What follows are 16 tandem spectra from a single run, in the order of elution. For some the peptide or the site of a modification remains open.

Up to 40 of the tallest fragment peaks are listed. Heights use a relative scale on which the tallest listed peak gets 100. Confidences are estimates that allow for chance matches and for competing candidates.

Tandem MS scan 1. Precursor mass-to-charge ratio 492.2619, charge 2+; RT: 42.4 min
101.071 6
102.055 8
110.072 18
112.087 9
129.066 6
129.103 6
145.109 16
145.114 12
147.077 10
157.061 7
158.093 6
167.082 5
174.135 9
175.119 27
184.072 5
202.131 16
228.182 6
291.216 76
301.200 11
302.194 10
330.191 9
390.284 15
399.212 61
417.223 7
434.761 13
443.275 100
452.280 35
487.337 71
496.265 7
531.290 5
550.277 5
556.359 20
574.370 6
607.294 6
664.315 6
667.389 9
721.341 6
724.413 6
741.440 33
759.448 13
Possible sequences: no reliable match

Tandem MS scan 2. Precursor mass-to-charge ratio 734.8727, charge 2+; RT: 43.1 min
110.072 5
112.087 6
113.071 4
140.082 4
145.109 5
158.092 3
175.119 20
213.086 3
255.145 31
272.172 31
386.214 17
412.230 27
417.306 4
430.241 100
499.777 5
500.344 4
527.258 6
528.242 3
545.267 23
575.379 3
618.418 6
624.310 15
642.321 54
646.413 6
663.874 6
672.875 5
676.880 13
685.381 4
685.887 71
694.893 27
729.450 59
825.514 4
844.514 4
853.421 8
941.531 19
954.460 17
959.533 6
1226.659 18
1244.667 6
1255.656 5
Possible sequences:
1) [iTRAQ4plex]-K[iTRAQ4plex]EDLT[Phospho]QNPR (prob. 0.55)
Ion assignments: 112.087 [immonium R-17], 145.109 [whole tag], 158.092 [y1-17], 175.119 [y1], 255.145 [y2-17], 272.172 [y2], 386.214 [y3], 417.306 [b1], 685.887 [precursor-98^2], 954.460 [y8-98]

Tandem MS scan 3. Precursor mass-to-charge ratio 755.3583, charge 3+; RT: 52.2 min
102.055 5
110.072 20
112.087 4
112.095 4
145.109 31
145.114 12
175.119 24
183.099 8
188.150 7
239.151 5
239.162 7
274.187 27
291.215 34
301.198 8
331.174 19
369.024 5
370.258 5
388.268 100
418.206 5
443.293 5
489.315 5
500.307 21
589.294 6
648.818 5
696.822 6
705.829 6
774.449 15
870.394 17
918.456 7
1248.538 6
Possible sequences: no peptide assigned

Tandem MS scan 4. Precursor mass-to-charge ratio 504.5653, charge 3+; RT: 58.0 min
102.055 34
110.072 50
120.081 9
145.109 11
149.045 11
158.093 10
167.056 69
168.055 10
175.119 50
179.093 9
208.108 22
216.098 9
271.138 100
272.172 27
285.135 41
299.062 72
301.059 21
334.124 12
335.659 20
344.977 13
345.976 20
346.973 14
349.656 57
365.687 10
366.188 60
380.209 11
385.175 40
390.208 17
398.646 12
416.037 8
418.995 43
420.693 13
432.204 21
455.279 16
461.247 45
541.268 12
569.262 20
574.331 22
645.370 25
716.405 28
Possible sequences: not identified

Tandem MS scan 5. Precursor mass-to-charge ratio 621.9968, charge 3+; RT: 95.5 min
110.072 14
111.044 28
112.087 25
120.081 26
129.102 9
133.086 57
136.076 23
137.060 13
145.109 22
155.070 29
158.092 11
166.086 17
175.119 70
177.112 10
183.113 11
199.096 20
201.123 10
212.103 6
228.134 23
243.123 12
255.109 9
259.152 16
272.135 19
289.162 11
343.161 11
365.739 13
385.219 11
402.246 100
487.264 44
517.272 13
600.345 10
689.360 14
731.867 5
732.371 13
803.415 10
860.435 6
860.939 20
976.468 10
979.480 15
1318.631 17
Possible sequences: unassigned

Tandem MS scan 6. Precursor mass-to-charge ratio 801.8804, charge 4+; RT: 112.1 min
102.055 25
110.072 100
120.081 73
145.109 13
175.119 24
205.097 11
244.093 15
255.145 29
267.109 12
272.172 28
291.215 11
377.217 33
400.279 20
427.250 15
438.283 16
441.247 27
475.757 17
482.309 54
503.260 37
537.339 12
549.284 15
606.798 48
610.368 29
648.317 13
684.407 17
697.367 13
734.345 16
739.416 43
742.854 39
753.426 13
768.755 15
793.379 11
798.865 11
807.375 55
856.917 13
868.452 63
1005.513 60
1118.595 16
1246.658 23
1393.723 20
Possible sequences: no peptide assigned

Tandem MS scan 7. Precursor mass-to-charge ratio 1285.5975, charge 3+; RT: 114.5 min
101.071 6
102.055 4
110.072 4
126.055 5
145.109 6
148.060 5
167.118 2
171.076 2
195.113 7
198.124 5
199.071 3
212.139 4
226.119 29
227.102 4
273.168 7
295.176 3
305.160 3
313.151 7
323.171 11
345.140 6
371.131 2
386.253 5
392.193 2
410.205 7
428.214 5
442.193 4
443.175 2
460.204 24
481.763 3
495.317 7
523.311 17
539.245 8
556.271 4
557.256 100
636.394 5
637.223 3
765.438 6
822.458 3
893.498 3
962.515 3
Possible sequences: unassigned

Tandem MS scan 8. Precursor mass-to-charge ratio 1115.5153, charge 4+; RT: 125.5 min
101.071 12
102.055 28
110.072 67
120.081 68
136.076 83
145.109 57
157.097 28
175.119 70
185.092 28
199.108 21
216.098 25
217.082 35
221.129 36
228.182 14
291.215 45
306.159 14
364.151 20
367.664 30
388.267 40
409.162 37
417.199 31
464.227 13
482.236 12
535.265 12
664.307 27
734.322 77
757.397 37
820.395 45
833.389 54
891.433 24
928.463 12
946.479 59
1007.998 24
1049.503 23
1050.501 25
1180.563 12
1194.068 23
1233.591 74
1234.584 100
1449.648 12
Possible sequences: unknown

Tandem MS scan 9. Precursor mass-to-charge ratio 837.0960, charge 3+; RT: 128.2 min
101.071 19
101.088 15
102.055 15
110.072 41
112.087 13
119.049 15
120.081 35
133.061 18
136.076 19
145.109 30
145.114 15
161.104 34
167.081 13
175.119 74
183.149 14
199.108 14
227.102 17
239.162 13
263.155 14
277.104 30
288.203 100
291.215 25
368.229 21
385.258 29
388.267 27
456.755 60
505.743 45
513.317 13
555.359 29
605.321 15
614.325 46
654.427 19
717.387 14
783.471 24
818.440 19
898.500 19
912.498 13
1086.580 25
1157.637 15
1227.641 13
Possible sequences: unknown

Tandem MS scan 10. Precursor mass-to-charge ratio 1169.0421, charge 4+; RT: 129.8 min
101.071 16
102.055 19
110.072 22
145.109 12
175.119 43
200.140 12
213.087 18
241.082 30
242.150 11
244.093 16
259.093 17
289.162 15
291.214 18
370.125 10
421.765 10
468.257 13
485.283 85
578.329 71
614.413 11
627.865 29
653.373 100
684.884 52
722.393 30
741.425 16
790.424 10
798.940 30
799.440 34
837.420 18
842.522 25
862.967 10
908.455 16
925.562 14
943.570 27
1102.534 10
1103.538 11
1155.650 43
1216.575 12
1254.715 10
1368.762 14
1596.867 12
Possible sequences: unassigned

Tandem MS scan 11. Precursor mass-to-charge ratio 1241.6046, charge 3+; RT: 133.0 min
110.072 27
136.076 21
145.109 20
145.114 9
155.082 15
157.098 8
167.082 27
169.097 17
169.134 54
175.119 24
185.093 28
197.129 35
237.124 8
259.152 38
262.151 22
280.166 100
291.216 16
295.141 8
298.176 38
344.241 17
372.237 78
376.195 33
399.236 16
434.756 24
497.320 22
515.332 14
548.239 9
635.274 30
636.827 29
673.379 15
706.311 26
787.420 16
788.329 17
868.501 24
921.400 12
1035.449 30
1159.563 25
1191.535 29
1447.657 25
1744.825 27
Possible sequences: no confident match

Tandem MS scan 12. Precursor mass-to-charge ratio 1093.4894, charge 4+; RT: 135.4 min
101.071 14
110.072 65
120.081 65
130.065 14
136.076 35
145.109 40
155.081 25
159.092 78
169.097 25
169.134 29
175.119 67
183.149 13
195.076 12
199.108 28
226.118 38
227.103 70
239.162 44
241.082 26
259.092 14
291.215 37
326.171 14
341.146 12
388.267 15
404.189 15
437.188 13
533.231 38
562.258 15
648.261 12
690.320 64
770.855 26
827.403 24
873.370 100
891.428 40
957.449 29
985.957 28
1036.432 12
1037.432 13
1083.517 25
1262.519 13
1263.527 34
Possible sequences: none found

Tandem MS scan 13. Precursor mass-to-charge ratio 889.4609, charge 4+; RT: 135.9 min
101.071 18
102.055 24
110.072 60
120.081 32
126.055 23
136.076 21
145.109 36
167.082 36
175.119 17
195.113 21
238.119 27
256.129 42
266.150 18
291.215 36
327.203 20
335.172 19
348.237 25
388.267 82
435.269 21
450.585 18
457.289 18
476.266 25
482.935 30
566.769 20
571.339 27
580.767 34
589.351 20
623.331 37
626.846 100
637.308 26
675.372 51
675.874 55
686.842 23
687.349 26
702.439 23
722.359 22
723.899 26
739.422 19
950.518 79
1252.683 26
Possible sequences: no peptide assigned

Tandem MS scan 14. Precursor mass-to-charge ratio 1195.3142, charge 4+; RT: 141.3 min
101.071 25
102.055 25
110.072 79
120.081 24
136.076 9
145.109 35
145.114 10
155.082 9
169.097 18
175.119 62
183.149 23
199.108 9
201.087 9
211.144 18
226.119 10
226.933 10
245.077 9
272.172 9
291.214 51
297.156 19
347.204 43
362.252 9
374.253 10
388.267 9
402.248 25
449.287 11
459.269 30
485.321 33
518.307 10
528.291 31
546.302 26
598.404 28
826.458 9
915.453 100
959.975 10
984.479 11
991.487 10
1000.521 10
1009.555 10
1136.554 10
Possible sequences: no reliable match

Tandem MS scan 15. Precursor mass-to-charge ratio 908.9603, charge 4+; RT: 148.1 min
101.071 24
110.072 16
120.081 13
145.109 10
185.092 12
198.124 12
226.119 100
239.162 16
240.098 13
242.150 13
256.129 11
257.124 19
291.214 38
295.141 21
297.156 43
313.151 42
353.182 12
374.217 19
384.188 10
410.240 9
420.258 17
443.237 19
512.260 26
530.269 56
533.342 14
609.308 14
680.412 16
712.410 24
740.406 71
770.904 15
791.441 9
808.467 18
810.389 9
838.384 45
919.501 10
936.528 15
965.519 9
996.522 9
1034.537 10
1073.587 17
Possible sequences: none found

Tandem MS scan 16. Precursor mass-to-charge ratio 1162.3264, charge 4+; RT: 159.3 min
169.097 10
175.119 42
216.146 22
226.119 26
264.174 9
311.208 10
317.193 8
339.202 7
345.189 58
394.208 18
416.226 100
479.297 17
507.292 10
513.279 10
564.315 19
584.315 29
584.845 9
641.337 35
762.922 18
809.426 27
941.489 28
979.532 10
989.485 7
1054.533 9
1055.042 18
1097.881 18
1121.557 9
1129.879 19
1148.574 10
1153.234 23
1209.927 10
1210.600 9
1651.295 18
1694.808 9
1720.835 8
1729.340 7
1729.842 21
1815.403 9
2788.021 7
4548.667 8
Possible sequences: none found

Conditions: The sample was prepared from Mus musculus. Experimental condition: material: primary astrocytes; extract: singly phosphorylated peptides; fraction: 2. The peptides result from digestion with trypsin. The experiment used Q Exactive as its mass spectrometer.